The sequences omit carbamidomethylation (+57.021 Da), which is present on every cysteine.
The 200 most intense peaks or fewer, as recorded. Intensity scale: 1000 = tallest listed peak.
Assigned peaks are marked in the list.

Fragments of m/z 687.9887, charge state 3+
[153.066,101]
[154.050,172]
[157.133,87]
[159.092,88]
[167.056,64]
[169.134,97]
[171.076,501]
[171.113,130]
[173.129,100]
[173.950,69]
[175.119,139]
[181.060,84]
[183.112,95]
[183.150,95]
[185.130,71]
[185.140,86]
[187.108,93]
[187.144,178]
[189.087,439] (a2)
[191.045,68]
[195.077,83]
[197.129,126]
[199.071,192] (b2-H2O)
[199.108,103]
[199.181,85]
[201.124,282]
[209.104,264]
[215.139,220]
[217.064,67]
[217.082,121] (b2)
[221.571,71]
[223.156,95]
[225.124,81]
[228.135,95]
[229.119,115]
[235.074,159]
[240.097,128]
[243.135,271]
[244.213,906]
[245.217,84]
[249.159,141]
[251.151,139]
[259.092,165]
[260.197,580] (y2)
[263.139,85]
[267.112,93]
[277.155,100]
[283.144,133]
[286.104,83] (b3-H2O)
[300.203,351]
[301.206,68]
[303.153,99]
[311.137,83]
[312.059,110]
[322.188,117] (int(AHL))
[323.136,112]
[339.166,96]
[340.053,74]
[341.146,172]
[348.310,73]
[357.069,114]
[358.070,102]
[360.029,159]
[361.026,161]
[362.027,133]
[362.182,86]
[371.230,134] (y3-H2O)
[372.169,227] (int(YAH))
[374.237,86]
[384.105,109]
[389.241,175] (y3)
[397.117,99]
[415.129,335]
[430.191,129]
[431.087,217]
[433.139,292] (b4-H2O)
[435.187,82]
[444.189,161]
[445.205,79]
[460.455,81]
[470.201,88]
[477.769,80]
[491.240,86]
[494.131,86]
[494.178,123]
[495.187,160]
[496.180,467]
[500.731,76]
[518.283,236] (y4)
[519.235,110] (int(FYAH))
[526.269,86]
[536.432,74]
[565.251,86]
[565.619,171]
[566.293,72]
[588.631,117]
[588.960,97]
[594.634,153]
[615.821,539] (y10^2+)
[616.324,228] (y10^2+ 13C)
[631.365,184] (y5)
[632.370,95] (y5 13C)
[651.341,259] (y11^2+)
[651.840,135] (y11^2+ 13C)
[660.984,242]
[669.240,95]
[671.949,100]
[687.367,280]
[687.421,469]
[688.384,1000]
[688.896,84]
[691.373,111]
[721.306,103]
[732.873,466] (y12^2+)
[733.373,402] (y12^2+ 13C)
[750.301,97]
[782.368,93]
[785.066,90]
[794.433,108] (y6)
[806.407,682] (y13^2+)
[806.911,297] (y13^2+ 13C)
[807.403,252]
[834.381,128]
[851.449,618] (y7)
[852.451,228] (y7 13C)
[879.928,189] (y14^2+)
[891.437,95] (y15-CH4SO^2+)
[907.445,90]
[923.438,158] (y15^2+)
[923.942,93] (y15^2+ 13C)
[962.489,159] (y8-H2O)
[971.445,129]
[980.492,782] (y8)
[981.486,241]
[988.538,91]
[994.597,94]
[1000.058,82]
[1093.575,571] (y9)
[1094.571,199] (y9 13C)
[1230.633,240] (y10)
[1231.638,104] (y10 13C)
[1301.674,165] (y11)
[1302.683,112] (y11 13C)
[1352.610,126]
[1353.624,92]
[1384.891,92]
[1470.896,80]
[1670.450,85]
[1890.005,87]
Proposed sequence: ESSM[Oxidation]FYAHLEGYIEEIK - very strong, 99%
Elemental formula: C93H136N20O31S; Share of listed intensity explained: 38%; Bond coverage: 14 of 16; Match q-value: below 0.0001; Protein match: Uncharacterized protein (EHI_155250, C4LW78); Neutral mass: 2060.944 Da; Residues whose order the peaks leave open: E1-S2, I16-K17

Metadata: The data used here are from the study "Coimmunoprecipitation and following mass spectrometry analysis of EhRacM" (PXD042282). In terms of species, the sample is from Entamoeba histolytica HM-1:IMSS. Enzymatic digestion was performed using trypsin. Tandem mass spectra were obtained on Orbitrap Fusion Lumos.